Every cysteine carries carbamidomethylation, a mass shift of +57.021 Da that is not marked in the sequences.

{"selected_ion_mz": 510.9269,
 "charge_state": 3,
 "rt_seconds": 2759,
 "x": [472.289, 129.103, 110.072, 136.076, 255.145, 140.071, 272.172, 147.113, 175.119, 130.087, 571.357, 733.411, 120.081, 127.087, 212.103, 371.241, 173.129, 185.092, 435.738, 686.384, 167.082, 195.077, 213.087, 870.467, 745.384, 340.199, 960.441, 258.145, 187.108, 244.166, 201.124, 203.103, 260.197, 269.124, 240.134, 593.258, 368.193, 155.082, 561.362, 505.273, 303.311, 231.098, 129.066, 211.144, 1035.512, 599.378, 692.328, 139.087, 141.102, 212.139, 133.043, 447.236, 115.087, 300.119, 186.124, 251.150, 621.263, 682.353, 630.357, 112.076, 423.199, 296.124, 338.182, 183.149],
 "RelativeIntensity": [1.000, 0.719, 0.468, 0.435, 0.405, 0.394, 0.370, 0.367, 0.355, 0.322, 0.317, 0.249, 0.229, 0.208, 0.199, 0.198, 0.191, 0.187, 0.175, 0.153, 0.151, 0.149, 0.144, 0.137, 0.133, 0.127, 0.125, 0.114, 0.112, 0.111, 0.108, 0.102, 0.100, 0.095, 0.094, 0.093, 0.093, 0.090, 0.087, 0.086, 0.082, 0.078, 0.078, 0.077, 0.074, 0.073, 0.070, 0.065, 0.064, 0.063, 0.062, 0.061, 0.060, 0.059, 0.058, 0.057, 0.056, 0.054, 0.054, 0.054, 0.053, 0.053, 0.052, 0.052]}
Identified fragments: y1-H2O (129.103) | immonium H (110.072) | y1 (147.113) | y1-NH3 (130.087) | y7 (733.411) | y8 2+ (435.738) | b2-H2O (213.087) | y8 (870.467) | a2 (203.103) | y2 (260.197) | y5 (561.362) | b2 (231.098) | internal LHGD (423.199) | internal SLH (338.182)
Possible identities:
- ETTESLHGDISTLK | probable
Mass error: +1.0 ppm; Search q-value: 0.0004; Source protein: Nuclear pore complex protein Nup214 (Nup214, Q80U93); Protein positions: 750-763; Order not fixed by the main ion series: E1-T2, T3-L6, G8-D9, I10-T12
Probably co-isolated: GPNVKGEYDVTVPR/3 at m/z 510.94, with b2 (155.082) | y1 (175.119) | b3 (269.124) | y2 (272.172) | b4 (368.193) | y3 (371.241) | y4 (472.289) | y5 (571.357) | b7 (682.353) | y6 (686.384) | b9 (960.441) | y9 (1035.512)

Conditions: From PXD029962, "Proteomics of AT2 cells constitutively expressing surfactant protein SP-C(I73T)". The biological material was derived from Mus musculus. Sample details: strain: C57BL/6J; material: isolated lung alveolar type 2 cells; genotype: Sftpc I73T knock-in (I73T/CreERT). Proteins were digested with trypsin. Instrument: Q Exactive HF (fragmentation by HCD).